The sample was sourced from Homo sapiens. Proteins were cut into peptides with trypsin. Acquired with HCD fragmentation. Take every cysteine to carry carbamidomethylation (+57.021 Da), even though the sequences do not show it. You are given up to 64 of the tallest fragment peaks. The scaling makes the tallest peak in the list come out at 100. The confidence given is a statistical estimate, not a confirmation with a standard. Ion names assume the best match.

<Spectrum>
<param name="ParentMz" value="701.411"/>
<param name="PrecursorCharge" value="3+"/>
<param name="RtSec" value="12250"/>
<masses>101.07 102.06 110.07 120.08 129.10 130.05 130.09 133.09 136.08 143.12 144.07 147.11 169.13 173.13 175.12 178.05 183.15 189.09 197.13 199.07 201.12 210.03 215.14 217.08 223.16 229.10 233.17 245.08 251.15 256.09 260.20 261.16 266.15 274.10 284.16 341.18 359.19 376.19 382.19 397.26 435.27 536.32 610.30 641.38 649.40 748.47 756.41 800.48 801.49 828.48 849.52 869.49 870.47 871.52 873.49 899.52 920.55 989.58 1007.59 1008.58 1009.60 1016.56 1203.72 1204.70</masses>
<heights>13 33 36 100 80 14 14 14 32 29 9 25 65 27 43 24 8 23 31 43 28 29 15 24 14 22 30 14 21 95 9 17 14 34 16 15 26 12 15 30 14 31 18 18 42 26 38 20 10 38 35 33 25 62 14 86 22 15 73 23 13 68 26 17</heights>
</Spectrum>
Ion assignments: 175.12 [y1]; 435.27 [y3]; 536.32 [y4]; 649.40 [y5]; 748.47 [y6]; 849.52 [y7]; 920.55 [y8]; 1007.59 [y9]; 1203.72 [y11]; 828.48 [b8]; 899.52 [b9]; 989.58 [y9-H2O]; 120.08 [b2-NH3 2+]; 871.52 [a9]; 266.15 [int PVS-H2O]; 284.16 [int PVS]; 359.19 [int VSAT]
Leading candidate: VRLMVTGAAPVSATVLTFLR - firm, 99%
Modified residues: none
Molecular formula: C95H164N26O25S
Theoretical neutral mass: 2101.2082 Da
Matched intensity: 35%
Backbone bonds with an ion: 10 of 19
Measured neutral mass: 2101.211 Da
Residues whose order the peaks leave open: V1-A8, P10-V11, F18-L19